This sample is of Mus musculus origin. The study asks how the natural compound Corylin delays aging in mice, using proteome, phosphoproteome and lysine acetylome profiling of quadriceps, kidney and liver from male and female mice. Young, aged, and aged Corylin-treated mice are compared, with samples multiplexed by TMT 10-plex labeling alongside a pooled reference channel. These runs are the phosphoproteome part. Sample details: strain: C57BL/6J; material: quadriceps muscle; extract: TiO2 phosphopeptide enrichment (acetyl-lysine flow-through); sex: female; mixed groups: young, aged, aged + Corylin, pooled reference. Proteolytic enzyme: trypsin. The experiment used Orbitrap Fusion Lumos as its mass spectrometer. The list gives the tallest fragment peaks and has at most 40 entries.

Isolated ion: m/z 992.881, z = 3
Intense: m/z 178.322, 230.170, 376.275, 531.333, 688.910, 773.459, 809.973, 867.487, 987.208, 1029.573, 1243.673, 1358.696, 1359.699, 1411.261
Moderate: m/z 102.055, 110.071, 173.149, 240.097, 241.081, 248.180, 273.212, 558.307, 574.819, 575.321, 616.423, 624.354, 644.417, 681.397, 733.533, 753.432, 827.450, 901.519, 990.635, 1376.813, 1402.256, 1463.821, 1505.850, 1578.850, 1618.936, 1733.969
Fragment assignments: 376.275 y1 +K(tmt), 733.533 y2 +K(tmt), 990.635 y4 +QE, 1376.813 y8, 688.910 y8++, 1505.850 y9 +E, 753.432 y9++, 1618.936 y10 +L, 809.973 y10++, 1733.969 y11 +D, 867.487 y11++, 531.333 b2 +(tmt)-TK(lac), 644.417 b3 +L, 773.459 b4 +E, 901.519 b5 +Q, 1029.573 b6 +Q, 1243.673 b8 +VD, 1358.696 b9 +D, 616.423 a3, 987.208 prec-NH3+++, 102.055 immonium E, 230.170 whole tag, 1359.699 b9 M+1
Assignment: (tmt)-TK(lac)LEQQVDDLEGSLEQEK(tmt)K(tmt) 75%
Neutral mass: 2975.621 Da